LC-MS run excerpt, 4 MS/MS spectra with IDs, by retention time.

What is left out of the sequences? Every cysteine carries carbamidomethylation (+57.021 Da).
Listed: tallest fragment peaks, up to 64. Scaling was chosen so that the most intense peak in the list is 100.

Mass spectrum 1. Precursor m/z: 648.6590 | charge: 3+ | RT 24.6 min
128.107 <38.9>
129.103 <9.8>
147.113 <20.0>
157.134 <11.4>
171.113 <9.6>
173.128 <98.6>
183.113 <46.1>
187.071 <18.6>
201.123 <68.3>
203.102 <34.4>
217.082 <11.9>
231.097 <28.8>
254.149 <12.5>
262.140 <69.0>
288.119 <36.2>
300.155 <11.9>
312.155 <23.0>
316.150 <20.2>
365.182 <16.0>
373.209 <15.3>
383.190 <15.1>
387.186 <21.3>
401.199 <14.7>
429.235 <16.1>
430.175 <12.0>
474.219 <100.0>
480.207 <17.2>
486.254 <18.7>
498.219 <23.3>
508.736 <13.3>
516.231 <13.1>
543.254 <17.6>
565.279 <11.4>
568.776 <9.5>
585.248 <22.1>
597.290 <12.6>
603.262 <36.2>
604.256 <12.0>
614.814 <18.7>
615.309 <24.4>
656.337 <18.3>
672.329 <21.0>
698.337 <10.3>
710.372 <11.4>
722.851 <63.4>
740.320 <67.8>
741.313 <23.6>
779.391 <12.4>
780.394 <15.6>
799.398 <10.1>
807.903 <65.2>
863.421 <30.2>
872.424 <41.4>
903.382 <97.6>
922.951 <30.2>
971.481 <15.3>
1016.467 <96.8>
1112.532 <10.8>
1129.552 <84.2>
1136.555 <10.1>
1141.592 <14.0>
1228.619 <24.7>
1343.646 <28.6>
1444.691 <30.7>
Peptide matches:
1. VTEGLTDVILYHQ[+0.9840]PDDK, confident, 99%
Marked peaks:
147.113  y1 +K
262.140  y2 +D
474.219  y4 +PD
603.262  y5 +Q[+0.9840]
740.320  y6 +H
903.382  y7 +Y
1016.467  y8 +L
508.736  y8++
1129.552  y9 +I
565.279  y9++
1228.619  y10 +V
614.814  y10++
1343.646  y11 +D
672.329  y11++
1444.691  y12 +T
722.851  y12++
779.391  y13++ +L
807.903  y14++ +G
872.424  y15++ +E
922.951  y16++ +T
201.123  b2 +VT
387.186  b4 +EG
129.103  y1-H2O
585.248  y5-H2O
1112.532  y9-NH3
799.398  y14-NH3++
863.421  y15-H2O++
183.113  b2-H2O
312.155  b3-H2O
698.337  b7-H2O
173.128  a2
171.113  int. GL
187.071  int. EG
203.102  int. TE-CO
217.082  int. TD
231.097  int. TE
288.119  int. TEG
300.155  int. EGL
316.150  int. TDV
401.199  int. TEGL
429.235  int. LTDV
430.175  int. YHQ[+0.9840]
543.254  int. LYHQ[+0.9840]

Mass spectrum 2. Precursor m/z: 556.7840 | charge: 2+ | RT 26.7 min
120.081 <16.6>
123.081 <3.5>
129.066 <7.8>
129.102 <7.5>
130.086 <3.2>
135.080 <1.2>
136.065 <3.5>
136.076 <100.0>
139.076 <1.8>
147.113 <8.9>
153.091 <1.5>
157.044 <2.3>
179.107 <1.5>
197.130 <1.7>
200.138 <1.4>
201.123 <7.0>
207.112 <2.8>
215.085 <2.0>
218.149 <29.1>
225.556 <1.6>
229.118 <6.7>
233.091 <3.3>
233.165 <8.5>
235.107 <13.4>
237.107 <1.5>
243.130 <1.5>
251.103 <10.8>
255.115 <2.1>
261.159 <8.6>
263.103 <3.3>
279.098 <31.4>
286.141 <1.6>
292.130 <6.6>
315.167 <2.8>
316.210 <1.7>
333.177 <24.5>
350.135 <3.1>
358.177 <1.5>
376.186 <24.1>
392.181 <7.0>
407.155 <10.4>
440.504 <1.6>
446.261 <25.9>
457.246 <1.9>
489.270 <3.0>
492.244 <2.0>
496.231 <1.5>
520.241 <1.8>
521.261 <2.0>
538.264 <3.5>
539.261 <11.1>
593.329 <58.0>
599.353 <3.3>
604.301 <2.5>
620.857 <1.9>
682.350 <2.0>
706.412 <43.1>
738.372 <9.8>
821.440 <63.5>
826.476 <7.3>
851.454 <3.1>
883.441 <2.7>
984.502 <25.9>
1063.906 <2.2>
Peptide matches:
1. GAYDIFLN[+0.9840]AK, confident, 99%
Marked peaks:
147.113  y1 +K
218.149  y2 +A
333.177  y3 +N[+0.9840]
446.261  y4 +L
593.329  y5 +F
706.412  y6 +I
821.440  y7 +D
984.502  y8 +Y
129.066  b2 +GA
292.130  b3 +Y
407.155  b4 +D
520.241  b5 +I
129.102  y1-H2O
130.086  y1-NH3
200.138  y2-H2O
201.123  y2-NH3
315.167  y3-H2O
492.244  a5
207.112  int. AY-CO
229.118  int. DI
233.165  int. IF-CO
235.107  int. AY
251.103  int. YD-CO
261.159  int. IF
279.098  int. YD
350.135  int. AYD
376.186  int. DIF
392.181  int. YDI
489.270  int. DIFL
120.081  Imm-F
136.076  Imm-Y

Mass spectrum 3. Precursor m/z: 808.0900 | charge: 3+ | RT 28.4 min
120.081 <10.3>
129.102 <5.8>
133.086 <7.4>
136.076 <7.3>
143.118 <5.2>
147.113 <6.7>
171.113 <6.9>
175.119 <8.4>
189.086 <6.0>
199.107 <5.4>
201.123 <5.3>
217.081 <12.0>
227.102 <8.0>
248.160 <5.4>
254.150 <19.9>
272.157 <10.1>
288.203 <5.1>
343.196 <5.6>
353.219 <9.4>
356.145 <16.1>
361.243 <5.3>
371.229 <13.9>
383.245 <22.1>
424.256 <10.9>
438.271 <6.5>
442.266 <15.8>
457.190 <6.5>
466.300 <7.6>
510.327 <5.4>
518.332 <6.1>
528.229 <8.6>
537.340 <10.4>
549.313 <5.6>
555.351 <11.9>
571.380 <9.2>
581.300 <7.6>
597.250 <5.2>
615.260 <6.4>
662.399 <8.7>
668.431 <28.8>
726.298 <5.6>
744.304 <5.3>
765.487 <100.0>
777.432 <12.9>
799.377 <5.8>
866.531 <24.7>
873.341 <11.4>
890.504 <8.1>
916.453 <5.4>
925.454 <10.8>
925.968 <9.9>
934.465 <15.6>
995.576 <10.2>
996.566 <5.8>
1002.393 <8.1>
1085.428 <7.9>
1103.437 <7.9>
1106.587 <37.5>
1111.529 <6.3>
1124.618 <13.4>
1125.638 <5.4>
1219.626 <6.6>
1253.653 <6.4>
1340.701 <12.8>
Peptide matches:
1. ASLVALPEQ[+0.9840]TASEEETPPPLLTK, confident, 98%
Marked peaks:
147.113  y1 +K
248.160  y2 +T
361.243  y3 +L
571.380  y5 +PL
668.431  y6 +P
765.487  y7 +P
383.245  y7++
866.531  y8 +T
995.576  y9 +E
1124.618  y10 +E
1253.653  y11 +E
1340.701  y12 +S
934.465  y17++
272.157  b3 +ASL
371.229  b4 +V
442.266  b5 +A
555.351  b6 +L
129.102  y1-H2O
925.454  y17-H2O++
254.150  b3-H2O
353.219  b4-H2O
424.256  b5-H2O
537.340  b6-H2O
143.118  int. VA-CO
171.113  int. VA
189.086  int. SE-CO
199.107  int. TP
201.123  int. SL
217.081  int. SE
227.102  int. PE
356.145  int. PEQ[+0.9840]
457.190  int. PEQ[+0.9840]T
518.332  int. PPPLL
528.229  int. PEQ[+0.9840]TA
615.260  int. PEQ[+0.9840]TAS

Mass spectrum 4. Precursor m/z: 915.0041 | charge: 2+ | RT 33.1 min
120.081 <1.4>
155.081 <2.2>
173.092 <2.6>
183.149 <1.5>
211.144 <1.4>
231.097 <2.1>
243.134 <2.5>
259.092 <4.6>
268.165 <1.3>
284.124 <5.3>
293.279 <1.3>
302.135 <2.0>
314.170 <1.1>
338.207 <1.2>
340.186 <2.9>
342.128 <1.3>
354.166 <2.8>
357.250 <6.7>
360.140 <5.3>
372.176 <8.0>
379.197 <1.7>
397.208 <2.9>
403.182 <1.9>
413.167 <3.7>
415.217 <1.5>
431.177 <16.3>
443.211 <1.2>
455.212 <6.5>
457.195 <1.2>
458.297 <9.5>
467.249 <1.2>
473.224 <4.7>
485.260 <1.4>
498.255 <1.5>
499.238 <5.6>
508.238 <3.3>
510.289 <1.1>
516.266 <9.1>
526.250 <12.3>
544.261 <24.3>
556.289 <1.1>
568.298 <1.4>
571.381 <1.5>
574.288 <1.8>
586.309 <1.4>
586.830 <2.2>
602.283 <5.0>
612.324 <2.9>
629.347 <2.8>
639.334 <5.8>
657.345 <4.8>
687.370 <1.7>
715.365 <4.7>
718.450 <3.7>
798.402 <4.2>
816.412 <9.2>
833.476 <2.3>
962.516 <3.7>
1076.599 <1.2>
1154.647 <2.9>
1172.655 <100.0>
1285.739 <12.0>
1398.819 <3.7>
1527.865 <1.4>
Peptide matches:
1. ATQ[+0.9840]ELIPIEDFITPLK, confident, 99%
Marked peaks:
357.250  y3 +PLK
458.297  y4 +T
571.381  y5 +I
718.450  y6 +F
833.476  y7 +D
962.516  y8 +E
1172.655  y10 +PI
586.830  y10++
1285.739  y11 +I
1398.819  y12 +L
1527.865  y13 +E
173.092  b2 +AT
302.135  b3 +Q[+0.9840]
431.177  b4 +E
544.261  b5 +L
657.345  b6 +I
1154.647  y10-H2O
155.081  b2-H2O
284.124  b3-H2O
413.167  b4-H2O
526.250  b5-H2O
639.334  b6-H2O
403.182  a4
516.266  a5
629.347  a6
183.149  int. IP-CO
211.144  int. IP
231.097  int. TQ[+0.9840]
243.134  int. EL
259.092  int. Q[+0.9840]E
340.186  int. PIE
342.128  int. TQ[+0.9840]E-H2O
354.166  int. Q[+0.9840]EL-H2O
360.140  int. TQ[+0.9840]E
372.176  int. Q[+0.9840]EL
455.212  int. PIED
473.224  int. TQ[+0.9840]EL
485.260  int. Q[+0.9840]ELI
602.283  int. PIEDF
715.365  int. PIEDFI
120.081  Imm-F

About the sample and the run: Taxon: Homo sapiens. Sample conditions: run type: fraction series; strain: HEK293; material: cells; fraction: 06. Proteolytic enzyme: trypsin. Fragmentation method: HCD.